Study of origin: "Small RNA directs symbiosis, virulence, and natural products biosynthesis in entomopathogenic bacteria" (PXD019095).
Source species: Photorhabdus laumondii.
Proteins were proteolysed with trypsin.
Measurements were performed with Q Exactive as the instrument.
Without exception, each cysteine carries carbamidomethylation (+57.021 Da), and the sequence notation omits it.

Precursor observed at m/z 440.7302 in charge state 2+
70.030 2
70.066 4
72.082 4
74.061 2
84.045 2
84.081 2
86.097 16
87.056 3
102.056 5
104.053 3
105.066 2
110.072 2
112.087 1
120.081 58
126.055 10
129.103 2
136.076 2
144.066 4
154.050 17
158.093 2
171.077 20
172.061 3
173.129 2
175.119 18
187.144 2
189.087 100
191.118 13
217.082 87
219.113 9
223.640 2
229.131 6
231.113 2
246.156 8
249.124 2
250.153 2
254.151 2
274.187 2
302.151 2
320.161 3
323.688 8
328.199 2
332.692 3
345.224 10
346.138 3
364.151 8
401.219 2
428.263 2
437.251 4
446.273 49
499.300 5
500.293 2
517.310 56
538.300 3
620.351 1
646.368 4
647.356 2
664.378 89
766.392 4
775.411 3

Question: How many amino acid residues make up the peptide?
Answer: Length: 8 residues.

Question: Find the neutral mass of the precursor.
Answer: Taking the proton mass 1.00728 off the m/z and then multiplying by 2 gives 879.446 Da.

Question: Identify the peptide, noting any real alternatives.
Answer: SEFATVAR, probability 99%

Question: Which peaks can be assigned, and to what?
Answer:
ion	m/z
y1	175.119
y2	246.156
y3	345.224
y4	446.273
y4²⁺	223.640
y5	517.310
y6	664.378
y6²⁺	332.692
b2	217.082
b3	364.151
y1-NH3	158.093
y2-NH3	229.131
y3-NH3	328.199
y4-H2O	428.263
y5-H2O	499.300
y5-H2O²⁺	250.153
y6-H2O	646.368
y6-NH3	647.356
y6-H2O²⁺	323.688
y7-H2O	775.411
b3-H2O	346.138
a2	189.087
int FA-CO	191.118
int FA	219.113
int FAT-H2O	302.151
int FAT	320.161
immonium V	72.082
immonium T	74.061
immonium E-H2O	84.045
immonium E	102.056
immonium R-NH3	112.087
immonium F	120.081

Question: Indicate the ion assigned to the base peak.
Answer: m/z 189.087 is assigned as a2, that is, the first 2 residues (SE), charge 1+, minus CO.

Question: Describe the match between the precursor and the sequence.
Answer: The calculated m/z equals 440.7298; accordingly, the error equals +0.9 ppm.

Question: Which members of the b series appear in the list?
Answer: b2 and b3.